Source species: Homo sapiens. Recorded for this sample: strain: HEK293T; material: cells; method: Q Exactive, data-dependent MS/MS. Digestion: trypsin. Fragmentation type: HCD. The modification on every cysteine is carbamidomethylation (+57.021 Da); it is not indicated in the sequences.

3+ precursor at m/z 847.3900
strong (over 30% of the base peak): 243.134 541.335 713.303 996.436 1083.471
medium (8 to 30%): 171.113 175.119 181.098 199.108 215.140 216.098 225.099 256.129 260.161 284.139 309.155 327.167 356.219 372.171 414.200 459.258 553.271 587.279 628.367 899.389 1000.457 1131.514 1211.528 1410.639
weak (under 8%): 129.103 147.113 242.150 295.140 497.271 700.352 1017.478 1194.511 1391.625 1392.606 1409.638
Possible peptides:
- LELTNETSENPTQSPWCSQYR - 90%
Mods: only the fixed ones | Molecular formula: C107H162N30O40S | Calculated monoisotopic mass: 2539.1285 Da | Share of listed intensity explained: 77% | Bond coverage: 12 of 20
Assignments: 171.113 (int(PT-CO)) | 175.119 (y1) | 181.098 (int(PT-H2O)) | 199.108 (int(PT)) | 215.140 (a2) | 216.098 (int(TN)) | 243.134 (b2) | 284.139 (int(PW)) | 309.155 (int(PTQ-H2O)) | 327.167 (int(PTQ)) | 356.219 (b3) | 414.200 (int(PTQS)) | 553.271 (y4) | 700.352 (b6) | 713.303 (y5) | 899.389 (y6) | 996.436 (y7) | 1000.457 (b9-NH3) | 1017.478 (b9) | 1083.471 (y8) | 1131.514 (b10) | 1194.511 (y9-NH3) | 1211.528 (y9) | 1391.625 (y11-H2O) | 1392.606 (y11-NH3) | 1409.638 (y11) | 1410.639 (y11 iso1)